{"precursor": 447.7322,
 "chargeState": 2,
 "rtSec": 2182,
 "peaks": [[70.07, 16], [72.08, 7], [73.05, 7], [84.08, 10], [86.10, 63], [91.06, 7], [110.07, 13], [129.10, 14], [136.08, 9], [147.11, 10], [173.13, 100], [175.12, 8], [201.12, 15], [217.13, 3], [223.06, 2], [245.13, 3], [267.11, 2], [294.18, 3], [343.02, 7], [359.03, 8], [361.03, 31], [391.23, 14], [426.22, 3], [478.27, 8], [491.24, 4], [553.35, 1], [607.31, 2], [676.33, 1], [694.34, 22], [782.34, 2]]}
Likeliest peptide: SLSESPFK (very strong)
Precursor error: +0.4 ppm | Intensity explained: 72% | Bond coverage: 6 of 7 | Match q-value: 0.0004 | From protein: Nuclear pore complex protein Nup98-Nup96 (Nup98, Q6PFD9) | Taxon: Mus musculus | Observed mass: 893.450 Da | Order not fixed by the main ion series: S1-L2
Assignments:
mz,ion
70.07,imm P
84.08,imm K-NH3
86.10,imm L/I
129.10,y1-H2O
147.11,y1
173.13,a2
201.12,b2
217.13,int(PF-CO)
245.13,int(PF)
294.18,y2
391.23,y3
478.27,y4
607.31,y5
676.33,y6-H2O
694.34,y6

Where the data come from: The sample was sourced from Mus musculus. Sample details: material: nuclear extract; extract: GFP-trap immunoprecipitate. Proteolysis: trypsin. Precursors were fragmented using HCD; instrument: Q Exactive HF-X.